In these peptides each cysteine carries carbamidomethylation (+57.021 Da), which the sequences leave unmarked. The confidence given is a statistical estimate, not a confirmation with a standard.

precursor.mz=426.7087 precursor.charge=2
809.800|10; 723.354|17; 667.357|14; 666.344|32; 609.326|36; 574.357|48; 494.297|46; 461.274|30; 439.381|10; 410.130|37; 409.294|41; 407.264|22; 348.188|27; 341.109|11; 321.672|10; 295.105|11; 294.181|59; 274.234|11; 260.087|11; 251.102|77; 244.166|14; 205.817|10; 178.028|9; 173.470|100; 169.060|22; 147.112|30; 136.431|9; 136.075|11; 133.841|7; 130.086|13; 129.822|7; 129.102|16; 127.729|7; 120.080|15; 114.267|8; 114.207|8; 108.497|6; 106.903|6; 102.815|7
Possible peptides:
1) EGGDSLFK - 99%
Molecular formula: C37H57N9O14
Bonds covered: 7 of 7
Protein's organism: Schizosaccharomyces japonicus
Measured neutral mass: 851.403 Da
Interpreted peaks:
809.800|10 (?); 723.354|17 (y_7); 667.357|14 (?); 666.344|32 (y_6); 609.326|36 (y_5); 574.357|48 (?); 494.297|46 (y_4); 461.274|30 (?); 439.381|10 (?); 410.130|37 (?); 409.294|41 (?); 407.264|22 (y_3); 348.188|27 (internal SLF); 341.109|11 (b_4-18); 321.672|10 (?); 295.105|11 (?); 294.181|59 (y_2); 274.234|11 (?); 260.087|11 (internal GDS); 251.102|77 (?); 244.166|14 (?); 205.817|10 (?); 178.028|9 (?); 173.470|100 (?); 169.060|22 (b_2-18); 147.112|30 (y_1); 136.431|9 (?); 136.075|11 (?); 133.841|7 (?); 130.086|13 (y_1-17); 129.822|7 (?); 129.102|16 (y_1-18); 127.729|7 (?); 120.080|15 (F immonium); 114.267|8 (?); 114.207|8 (?); 108.497|6 (?); 106.903|6 (?); 102.815|7 (?)

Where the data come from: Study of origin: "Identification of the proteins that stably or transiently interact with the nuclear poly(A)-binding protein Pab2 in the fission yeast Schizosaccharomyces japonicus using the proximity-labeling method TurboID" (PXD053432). organism=Schizosaccharomyces japonicus. Recorded for this sample: material: vegetative cells; genotype: parental strain (untagged); treatment: no bait (parental control); extract: streptavidin enrichment of biotinylated proteins. The peptides result from digestion with trypsin. Measured on Orbitrap Fusion (HCD).